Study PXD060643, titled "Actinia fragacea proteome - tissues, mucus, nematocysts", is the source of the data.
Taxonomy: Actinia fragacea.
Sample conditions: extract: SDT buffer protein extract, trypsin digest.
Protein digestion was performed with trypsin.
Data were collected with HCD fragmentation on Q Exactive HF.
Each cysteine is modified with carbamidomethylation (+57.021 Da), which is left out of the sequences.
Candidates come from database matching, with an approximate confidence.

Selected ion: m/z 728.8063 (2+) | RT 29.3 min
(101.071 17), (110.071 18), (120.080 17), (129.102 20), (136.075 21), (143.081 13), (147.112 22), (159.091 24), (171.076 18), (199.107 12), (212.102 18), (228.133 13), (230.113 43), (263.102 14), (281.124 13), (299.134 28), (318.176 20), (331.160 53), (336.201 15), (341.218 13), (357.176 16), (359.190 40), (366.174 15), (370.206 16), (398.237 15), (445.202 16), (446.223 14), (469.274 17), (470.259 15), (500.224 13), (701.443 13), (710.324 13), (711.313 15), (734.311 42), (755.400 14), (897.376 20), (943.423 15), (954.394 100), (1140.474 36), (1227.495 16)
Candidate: GATSWGYGCASPDK
Confidence: 0.99
Calculated mass: 1455.6089 Da
Intensity explained: 53%
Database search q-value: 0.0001
Protein match: Anionic trypsin-1-like (LOC116304396, A0A6P8IUY3)
Termini: one end was not made by the enzyme
Fragment ions: 147.112: y1; 359.190: y3; 446.223: y4; 734.311: y7; 897.376: y8; 954.394: y9; 1140.474: y10; 1227.495: y11; 230.113: b3; 129.102: y1-H2O; 212.102: b3-H2O; 299.134: b4-H2O; 101.071: a2; 136.075: imm. Y; 159.091: imm. W